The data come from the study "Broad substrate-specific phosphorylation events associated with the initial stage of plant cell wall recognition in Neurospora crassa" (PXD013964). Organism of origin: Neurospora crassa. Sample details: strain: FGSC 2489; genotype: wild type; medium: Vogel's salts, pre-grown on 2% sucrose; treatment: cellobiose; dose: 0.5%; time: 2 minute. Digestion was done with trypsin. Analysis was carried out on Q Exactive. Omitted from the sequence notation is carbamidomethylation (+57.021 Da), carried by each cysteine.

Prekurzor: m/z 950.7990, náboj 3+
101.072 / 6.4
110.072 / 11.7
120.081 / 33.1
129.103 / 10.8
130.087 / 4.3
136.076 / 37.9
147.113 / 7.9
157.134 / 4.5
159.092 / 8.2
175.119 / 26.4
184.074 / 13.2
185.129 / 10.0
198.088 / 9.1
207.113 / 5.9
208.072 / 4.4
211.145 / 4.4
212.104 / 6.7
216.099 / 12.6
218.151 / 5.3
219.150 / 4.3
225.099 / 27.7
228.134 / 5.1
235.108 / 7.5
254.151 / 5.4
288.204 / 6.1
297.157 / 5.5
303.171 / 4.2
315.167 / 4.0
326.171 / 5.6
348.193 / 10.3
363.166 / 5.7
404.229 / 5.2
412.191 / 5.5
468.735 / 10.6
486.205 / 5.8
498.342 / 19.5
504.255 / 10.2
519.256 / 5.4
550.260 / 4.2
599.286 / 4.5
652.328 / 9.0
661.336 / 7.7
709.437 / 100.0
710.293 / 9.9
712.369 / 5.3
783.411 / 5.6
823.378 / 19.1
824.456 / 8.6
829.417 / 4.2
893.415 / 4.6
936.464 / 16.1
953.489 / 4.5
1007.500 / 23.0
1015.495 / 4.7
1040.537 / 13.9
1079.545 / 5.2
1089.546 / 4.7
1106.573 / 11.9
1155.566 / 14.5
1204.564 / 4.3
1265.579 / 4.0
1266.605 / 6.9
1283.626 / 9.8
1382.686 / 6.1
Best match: SHPDLCILAVNTFVQDSEDPNPLIR
Certainty: 0.90
Modifications: only the fixed ones
Explained intensity: 75%
Bonds covered: 17 of 24
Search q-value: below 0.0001
From protein: AP complex subunit beta (NCU09721, Q7S2Q5)
Position in protein: 83-107
Neutral mass: 2849.375 Da
Order taken from the database: S1-H2, P3-L5, N11-T12, S17-E18, P20-N21, P22-L23
Peak annotations:
101.072 / 6.4 (Imm-Q)
110.072 / 11.7 (Imm-H)
120.081 / 33.1 (Imm-F)
129.103 / 10.8 (?)
130.087 / 4.3 (?)
136.076 / 37.9 (?)
147.113 / 7.9 (?)
157.134 / 4.5 (int. LA-CO)
159.092 / 8.2 (?)
175.119 / 26.4 (y1+)
184.074 / 13.2 (?)
185.129 / 10.0 (int. LA)
198.088 / 9.1 (int. NT-H2O)
207.113 / 5.9 (?)
208.072 / 4.4 (?)
211.145 / 4.4 (int. PL)
212.104 / 6.7 (int. PN)
216.099 / 12.6 (int. NT)
218.151 / 5.3 (?)
219.150 / 4.3 (?)
225.099 / 27.7 (b2+)
228.134 / 5.1 (int. VQ)
235.108 / 7.5 (?)
254.151 / 5.4 (?)
288.204 / 6.1 (y2+)
297.157 / 5.5 (int. VNT-H2O)
303.171 / 4.2 (?)
315.167 / 4.0 (int. VNT)
326.171 / 5.6 (int. PDL)
348.193 / 10.3 (int. TFV)
363.166 / 5.7 (int. NTF)
404.229 / 5.2 (?)
412.191 / 5.5 (b7++)
468.735 / 10.6 (b8++)
486.205 / 5.8 (int. PDLC)
498.342 / 19.5 (y4+)
504.255 / 10.2 (b9++)
519.256 / 5.4 (?)
550.260 / 4.2 (b5+)
599.286 / 4.5 (int. PDLCI)
652.328 / 9.0 (b12-H2O++)
661.336 / 7.7 (b12++)
709.437 / 100.0 (y6+)
710.293 / 9.9 (b6+)
712.369 / 5.3 (int. PDLCIL)
783.411 / 5.6 (?)
823.378 / 19.1 (b7+)
824.456 / 8.6 (y7+)
829.417 / 4.2 (?)
893.415 / 4.6 (?)
936.464 / 16.1 (b8+)
953.489 / 4.5 (?)
1007.500 / 23.0 (b9+)
1015.495 / 4.7 (?)
1040.537 / 13.9 (y9+)
1079.545 / 5.2 (?)
1089.546 / 4.7 (?)
1106.573 / 11.9 (b10+)
1155.566 / 14.5 (y10+)
1204.564 / 4.3 (?)
1265.579 / 4.0 (?)
1266.605 / 6.9 (y11-NH3+)
1283.626 / 9.8 (y11+)
1382.686 / 6.1 (y12+)